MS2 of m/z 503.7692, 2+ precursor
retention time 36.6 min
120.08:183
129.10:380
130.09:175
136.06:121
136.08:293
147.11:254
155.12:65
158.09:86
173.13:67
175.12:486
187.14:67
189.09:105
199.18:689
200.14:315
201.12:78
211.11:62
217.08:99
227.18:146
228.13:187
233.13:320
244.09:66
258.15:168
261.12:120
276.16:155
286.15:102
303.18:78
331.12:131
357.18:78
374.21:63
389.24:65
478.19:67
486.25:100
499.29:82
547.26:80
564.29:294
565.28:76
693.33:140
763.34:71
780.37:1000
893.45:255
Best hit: ILSENFQR 0.99
Modified residues: none
Molecular formula: C44H71N13O14
Calculated monoisotopic mass: 1005.5243 Da
Precursor mass error: -0.5 ppm
Cleavages seen: 6 of 7
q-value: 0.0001
Taxon: Proteus mirabilis
Neutral mass: 1005.524 Da
Order not shown by the fragments: N5-F6
Identified fragments:
120.08:183 [immonium F]
129.10:380 [?]
130.09:175 [?]
136.06:121 [?]
136.08:293 [?]
147.11:254 [?]
155.12:65 [?]
158.09:86 [y1-NH3]
173.13:67 [internal-LS-CO]
175.12:486 [y1]
187.14:67 [?]
189.09:105 [internal-SE-CO]
199.18:689 [a2]
200.14:315 [?]
201.12:78 [internal-LS]
211.11:62 [?]
217.08:99 [internal-SE]
227.18:146 [b2]
228.13:187 [?]
233.13:320 [?]
244.09:66 [internal-EN]
258.15:168 [?]
261.12:120 [?]
276.16:155 [?]
286.15:102 [y2-NH3]
303.18:78 [y2]
331.12:131 [internal-SEN]
357.18:78 [?]
374.21:63 [?]
389.24:65 [?]
478.19:67 [internal-SENF]
486.25:100 [?]
499.29:82 [?]
547.26:80 [y4-NH3]
564.29:294 [y4]
565.28:76 [?]
693.33:140 [y5]
763.34:71 [y6-NH3]
780.37:1000 [y6]
893.45:255 [y7]

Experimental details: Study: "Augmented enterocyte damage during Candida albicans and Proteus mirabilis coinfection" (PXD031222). The study's record names Candida albicans and Proteus mirabilis HI4320. Sample details: strain: HI4320; medium: KBM cell culture medium; treatment: none (unconditioned medium); time: 5 h. Digestion of the proteins employed trypsin. Instrument for these spectra: Q Exactive HF.